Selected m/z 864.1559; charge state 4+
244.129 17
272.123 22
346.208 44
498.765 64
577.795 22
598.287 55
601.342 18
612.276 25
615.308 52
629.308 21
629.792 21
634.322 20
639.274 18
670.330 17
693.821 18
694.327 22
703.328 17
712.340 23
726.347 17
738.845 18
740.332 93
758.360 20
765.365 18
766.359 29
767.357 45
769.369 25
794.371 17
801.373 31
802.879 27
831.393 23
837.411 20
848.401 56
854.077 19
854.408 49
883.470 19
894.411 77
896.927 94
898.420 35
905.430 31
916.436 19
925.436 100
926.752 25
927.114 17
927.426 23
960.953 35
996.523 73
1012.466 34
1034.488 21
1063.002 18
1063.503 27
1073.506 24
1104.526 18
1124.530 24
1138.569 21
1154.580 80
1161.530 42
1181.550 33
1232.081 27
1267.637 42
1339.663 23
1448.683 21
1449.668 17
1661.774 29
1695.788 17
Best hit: GAPGDRGEPGPP(ox)GPAGFAGPP(ox)GADGQPGAKGEPGDAGAK
Chance of being right: 35%
Measured neutral mass: 3452.594 Da
What each peak is:
y4	346.208
y13^2	577.795
y20^3	598.287
int(PGDRGE)	612.276
y7	615.308
b14^2	629.792
y15^2	670.330
b16^2	693.821
b16^2 isotope	694.327
a8	712.340
y8-18	726.347
b8	740.332
b17-18^2	758.360
b17^2	767.357
b18-17^2	794.371
y9	801.373
b18^2	802.879
b19^2	831.393
y19^2	848.401
y29^3	854.077
y29^3 isotope	854.408
b10	894.411
y20^2	896.927
y31^3	905.430
y21-18^2	916.436
y21^2	925.436
b21-18^2	927.426
y22^2	960.953
y23^2	1034.488
y24^2	1063.002
y24^2 isotope	1063.503
y13	1154.580
b13	1161.530
y28^2	1232.081
y15	1339.663
b19	1661.774
y19	1695.788

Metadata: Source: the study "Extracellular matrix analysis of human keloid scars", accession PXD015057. The sample derives from Homo sapiens. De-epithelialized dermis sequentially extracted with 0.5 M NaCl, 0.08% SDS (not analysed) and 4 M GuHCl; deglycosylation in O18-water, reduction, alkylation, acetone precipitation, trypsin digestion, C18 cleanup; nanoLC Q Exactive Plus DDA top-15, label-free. Experimental condition: material: dermis (de-epithelialized skin); extract: 4 M guanidine hydrochloride (integral ECM fraction). Digestion enzyme: trypsin.